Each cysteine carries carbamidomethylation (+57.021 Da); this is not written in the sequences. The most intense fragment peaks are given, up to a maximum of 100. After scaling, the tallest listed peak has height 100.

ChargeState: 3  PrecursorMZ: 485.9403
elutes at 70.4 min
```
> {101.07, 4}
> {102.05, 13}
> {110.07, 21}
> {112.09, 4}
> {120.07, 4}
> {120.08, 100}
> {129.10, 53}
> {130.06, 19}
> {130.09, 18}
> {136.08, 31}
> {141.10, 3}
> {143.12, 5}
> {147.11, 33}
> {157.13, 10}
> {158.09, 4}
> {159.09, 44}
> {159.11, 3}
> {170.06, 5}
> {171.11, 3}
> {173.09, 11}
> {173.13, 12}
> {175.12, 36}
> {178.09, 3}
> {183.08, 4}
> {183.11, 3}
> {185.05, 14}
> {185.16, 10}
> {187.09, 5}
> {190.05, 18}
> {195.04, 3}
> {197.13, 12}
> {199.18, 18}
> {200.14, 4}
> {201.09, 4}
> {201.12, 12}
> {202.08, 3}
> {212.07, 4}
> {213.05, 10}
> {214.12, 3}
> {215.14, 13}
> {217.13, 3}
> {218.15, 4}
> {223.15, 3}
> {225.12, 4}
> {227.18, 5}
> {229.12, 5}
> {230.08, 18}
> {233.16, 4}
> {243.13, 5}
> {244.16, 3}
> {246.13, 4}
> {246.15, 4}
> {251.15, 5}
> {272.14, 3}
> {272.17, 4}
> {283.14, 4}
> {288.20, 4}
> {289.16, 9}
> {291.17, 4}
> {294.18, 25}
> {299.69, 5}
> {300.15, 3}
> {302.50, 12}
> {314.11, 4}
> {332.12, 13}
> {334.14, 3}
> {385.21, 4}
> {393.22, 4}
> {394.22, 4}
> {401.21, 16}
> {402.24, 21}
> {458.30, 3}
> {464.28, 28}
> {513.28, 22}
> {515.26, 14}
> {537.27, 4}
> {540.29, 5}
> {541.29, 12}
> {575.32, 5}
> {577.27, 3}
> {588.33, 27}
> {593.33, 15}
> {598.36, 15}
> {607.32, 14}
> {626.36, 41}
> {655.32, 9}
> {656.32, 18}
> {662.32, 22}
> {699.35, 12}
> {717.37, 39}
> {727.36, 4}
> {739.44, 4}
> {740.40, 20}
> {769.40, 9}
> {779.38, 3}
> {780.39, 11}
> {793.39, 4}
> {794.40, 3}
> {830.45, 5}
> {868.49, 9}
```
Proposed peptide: LRDQLIEWLNR [very high, 99%]
Modifications: none; Formula: C65H106N20O18; Theoretical neutral mass: 1454.7994 Da; Bond coverage: 7 of 10; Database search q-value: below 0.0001; From protein: Microtubule-actin cross-linking factor 1 (A0A7M7Q4I4); Protein's organism: Nasonia vitripennis; Observed mass: 1454.799 Da
Peak identities: 175.12 = y1 | 289.16 = y2 | 402.24 = y3 | 588.33 = y4 | 717.37 = y5 | 830.45 = y6 | 513.28 = b4 | 626.36 = b5 | 739.44 = b6 | 868.49 = b7 | 158.09 = y1-17 | 272.14 = y2-17 | 699.35 = y5-18 | 575.32 = b9-18^2+ | 101.07 = imm Q | 102.05 = imm E | 112.09 = imm R-17 | 159.09 = imm W

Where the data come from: organism=Nasonia vitripennis. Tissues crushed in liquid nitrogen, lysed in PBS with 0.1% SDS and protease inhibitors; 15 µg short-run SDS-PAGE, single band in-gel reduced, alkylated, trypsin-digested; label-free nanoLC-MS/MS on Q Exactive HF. Cleavage enzyme: trypsin. Which instrument? Q Exactive HF.